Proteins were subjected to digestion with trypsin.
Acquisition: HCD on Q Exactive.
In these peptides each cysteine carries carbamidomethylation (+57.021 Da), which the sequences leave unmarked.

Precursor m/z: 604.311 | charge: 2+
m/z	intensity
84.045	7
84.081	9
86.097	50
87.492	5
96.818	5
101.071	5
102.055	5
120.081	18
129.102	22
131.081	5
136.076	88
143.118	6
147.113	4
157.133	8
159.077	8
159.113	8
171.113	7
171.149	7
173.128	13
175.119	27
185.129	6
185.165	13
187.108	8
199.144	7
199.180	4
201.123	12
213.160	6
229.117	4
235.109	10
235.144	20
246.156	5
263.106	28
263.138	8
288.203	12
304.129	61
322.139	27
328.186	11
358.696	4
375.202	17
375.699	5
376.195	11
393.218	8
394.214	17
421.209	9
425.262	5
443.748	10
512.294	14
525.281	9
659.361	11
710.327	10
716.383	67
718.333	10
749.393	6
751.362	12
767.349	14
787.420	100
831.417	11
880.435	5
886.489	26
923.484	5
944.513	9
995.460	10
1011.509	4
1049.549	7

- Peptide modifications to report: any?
  No, there is none to report.

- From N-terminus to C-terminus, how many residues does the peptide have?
  The peptide is 11 residues long.

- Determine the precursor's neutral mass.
  1206.607 Da, found by subtracting 1.00728 from the m/z and multiplying the difference by 2.

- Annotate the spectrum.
  175.119: y1 +R; 710.327: y6; 767.349: y7 +G; 880.435: y8 +L; 995.460: y9 +D; 213.160: b2 +VL; 328.186: b3 +D; 185.165: a2; 86.097: immonium L/I; 136.076: immonium Y

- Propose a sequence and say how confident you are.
  1. VLDLGPMYSGR | 99%

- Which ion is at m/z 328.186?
  The m/z 328.186 peak is b3, meaning the first 3 residues (VLD), charge 1+.

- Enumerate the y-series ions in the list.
  y1, y6, y7, y8 and y9.

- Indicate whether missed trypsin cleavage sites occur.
  There are none.

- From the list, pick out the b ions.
  b2 and b3.